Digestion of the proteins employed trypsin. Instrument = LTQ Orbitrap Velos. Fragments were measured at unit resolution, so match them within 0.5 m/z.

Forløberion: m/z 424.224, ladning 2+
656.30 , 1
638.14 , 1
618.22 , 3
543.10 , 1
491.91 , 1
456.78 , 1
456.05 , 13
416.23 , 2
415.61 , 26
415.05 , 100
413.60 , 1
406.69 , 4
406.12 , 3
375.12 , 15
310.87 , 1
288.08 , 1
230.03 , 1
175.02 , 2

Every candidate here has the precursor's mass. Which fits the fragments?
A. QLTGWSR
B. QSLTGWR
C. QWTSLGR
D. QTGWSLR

Pick D, QTGWSLR.

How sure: 0.95
Identified fragments:
175.02 → y1
230.03 → b2
288.08 → y2
375.12 → y3
415.05 → prec-H2O++
456.05 → b4-NH3
618.22 → y5